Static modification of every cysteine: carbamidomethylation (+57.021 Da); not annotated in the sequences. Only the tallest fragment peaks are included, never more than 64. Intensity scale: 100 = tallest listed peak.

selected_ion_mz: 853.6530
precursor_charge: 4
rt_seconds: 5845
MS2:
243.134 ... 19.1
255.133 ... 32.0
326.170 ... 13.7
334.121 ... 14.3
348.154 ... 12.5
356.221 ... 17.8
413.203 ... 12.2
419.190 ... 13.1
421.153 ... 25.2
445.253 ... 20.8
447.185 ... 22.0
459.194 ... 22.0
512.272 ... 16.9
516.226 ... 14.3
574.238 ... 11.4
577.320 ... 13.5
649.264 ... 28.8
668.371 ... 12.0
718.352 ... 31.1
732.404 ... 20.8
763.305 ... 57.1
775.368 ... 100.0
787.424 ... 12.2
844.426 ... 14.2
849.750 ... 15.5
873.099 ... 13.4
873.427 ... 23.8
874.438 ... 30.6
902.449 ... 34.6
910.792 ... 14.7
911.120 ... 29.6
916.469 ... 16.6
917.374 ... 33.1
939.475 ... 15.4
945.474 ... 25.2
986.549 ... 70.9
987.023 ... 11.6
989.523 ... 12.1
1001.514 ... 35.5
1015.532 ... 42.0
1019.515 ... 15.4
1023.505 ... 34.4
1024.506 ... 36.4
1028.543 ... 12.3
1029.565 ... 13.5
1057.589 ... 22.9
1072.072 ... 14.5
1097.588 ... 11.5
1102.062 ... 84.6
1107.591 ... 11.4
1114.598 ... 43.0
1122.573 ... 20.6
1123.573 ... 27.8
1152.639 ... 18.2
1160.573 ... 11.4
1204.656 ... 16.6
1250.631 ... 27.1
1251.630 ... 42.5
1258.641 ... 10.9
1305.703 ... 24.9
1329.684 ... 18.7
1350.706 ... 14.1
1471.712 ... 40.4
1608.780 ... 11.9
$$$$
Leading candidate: (+26)-CFSIDNPGYEPEVVAVHPGGDTVAVGGTDGNVR
Conf.: 0.40
Not ruled out: something else (confidence 0.60)
What each peak is: 445.253: y(4) | 718.352: y(7) | 775.368: y(8) | 874.438: y(9) | 945.474: y(10) | 1471.712: y(16) | 1608.780: y(17) | 939.475: y(20)^2 | 1102.062: y(23)^2 | 334.121: b(2) | 421.153: b(3) | 649.264: b(5) | 763.305: b(6) | 917.374: b(8) | 516.226: b(4)-18 | 326.170: internal PEV | 447.185: internal PGYE

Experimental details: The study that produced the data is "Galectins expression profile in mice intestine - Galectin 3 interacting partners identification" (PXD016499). The sample was taken from Mus musculus. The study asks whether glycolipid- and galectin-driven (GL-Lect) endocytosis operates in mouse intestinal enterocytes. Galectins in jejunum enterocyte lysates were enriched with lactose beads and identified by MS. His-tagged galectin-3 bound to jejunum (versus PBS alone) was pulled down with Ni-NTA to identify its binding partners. Conditions of this sample: strain: C57BL/6; material: jejunum enterocytes. The digesting enzyme was trypsin. The data were collected using HCD fragmentation.